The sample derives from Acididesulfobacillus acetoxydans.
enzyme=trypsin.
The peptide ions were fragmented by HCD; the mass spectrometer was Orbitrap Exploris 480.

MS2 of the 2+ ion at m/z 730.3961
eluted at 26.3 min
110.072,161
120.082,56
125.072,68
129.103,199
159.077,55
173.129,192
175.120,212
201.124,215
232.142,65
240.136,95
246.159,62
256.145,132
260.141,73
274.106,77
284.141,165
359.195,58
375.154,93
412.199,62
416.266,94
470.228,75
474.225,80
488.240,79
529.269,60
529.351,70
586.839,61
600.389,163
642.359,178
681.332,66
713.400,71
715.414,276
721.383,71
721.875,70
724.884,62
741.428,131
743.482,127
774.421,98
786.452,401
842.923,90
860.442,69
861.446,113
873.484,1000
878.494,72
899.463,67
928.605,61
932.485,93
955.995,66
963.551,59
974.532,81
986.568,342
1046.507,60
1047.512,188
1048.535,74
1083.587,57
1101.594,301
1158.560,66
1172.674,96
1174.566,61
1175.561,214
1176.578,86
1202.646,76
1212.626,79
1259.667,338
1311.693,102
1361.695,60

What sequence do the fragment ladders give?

The precursor at m/z 730.3961 with charge 2+ has a neutral mass of 1458.778 Da.

y series, read from the C-terminus, starting from water plus a proton (19.018):
y1 175.120: +156.102 = R
y2 246.159: +71.039 = A
y4 416.266: +170.107 = a gap that could be A + V, or G + L/I
y5 529.351: +113.085 = L/I
y6 600.389: +71.038 = A
y7 715.414: +115.025 = D
y8 786.452: +71.038 = A
y9 873.484: +87.032 = S
y10 986.568: +113.084 = L/I
y11 1101.594: +115.026 = D
y12 1202.646: +101.052 = T
y13 1259.667: +57.021 = G
Intact peptide (MH+) less the final y ion: 200.12 = a gap that could be L/I + S, or T + V

b ions read from the N-terminal end; the starting point is a proton (1.007):
b2 201.124: +200.117 = a gap that could be L/I + S, or T + V
b4 359.195: +158.071 = a gap that could be A + S, or G + T
b5 474.225: +115.030 = D

Putting the steps together: <gap 200.117>GTDLSADAL<gap 170.107>AR. This is not a full sequence. L is written for L/I.

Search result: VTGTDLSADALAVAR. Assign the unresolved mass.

200.117: VT, 200.116 by calculation
170.107: AV, 170.106 by calculation
Peptide mass: 1458.768 Da (calculated).

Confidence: 99%
Explained peaks: 159.08 [int TG], 173.13 [a2], 175.12 [y1], 201.12 [b2], 240.14 [b3-H2O], 246.16 [y2], 274.11 [int GTD], 359.20 [b4], 375.15 [int TGTD], 416.27 [y4], 474.23 [b5], 529.35 [y5], 600.39 [y6], 715.41 [y7], 721.38 [p-H2O++], 721.88 [p-NH3++], 786.45 [y8], 873.48 [y9], 986.57 [y10], 1083.59 [y11-H2O], 1101.59 [y11], 1202.65 [y12], 1259.67 [y13]
Probably co-isolated: IRLNESGAIEEVHVLAGPER/3 at m/z 730.40, with 642.36 [y6], 713.40 [b6], 741.43 [y7], 878.49 [y8], 1212.63 [b11], 1311.69 [b12]